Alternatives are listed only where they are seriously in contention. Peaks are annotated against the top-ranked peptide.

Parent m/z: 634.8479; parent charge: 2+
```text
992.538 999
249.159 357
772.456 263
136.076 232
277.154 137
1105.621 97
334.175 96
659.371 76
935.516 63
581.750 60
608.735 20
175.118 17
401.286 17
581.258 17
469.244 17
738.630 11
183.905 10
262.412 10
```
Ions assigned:
y1: 175.118
y3: 401.286
y5: 659.371
y6: 772.456
y7: 935.516
y8: 992.538
y9: 1105.621
b2: 277.154
b3: 334.175
a2: 249.159
immonium Y: 136.076
Proposed peptide: YLGYLEQ[Deamidated]LLR
Conf.: 95%
Modifications: deamidation on Q7 | Chemical formula: C60H93N13O17 | Calculated mass: 1267.6812 Da | Explained intensity: 94% | Bond coverage: 7 of 9 | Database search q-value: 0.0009 | Precursor neutral mass: 1267.681 Da | Residues whose order the peaks leave open: E6-Q7

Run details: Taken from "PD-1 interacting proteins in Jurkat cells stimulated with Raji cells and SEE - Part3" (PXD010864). Sample species: Homo sapiens. Sample conditions: strain: Jurkat T cells with Raji B cells; material: cell lysate; extract: Strep-Tactin affinity purification of PD-1 complexes. Protein digestion was performed with trypsin. Tandem mass spectra were obtained on Orbitrap Fusion Lumos. Note that fragments of known charge are reported as if singly charged.